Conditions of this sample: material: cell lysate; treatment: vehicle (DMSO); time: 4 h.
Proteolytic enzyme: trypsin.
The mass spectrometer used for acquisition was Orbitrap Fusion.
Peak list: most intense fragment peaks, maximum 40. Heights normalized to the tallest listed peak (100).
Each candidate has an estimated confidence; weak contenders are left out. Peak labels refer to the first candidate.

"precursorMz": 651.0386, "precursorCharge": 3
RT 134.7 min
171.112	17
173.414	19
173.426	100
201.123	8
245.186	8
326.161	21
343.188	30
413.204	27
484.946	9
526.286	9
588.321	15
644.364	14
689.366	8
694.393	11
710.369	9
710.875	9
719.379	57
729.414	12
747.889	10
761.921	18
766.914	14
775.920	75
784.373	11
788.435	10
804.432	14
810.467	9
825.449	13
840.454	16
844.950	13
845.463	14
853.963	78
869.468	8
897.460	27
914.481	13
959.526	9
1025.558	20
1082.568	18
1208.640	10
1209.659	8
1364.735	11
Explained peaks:
245.186 y2 +LI
343.188 b2 +WR
784.373 b7
897.460 b8 +L
1025.558 b9 +K
719.379 b13++
775.920 b14++ +L
825.449 b15++ +V
853.963 b16++ +G
326.161 b2-NH3
710.369 b13-H2O++
766.914 b14-H2O++
844.950 b16-H2O++
869.468 a8
171.112 internal GL
201.123 internal SL
413.204 internal PSLD
526.286 internal PSLDL
710.875 b13-H2O++ isotope
Sequence: WRPGADTLKPSLDLVGLI
ID confidence: 99%
Chemical formula: C90H147N23O25; Calculated monoisotopic mass: 1950.0938 Da; Precursor error: +0.1 ppm; Share of listed intensity explained: 57%; Bonds covered: 8 of 17; Species: Enterocloster hominis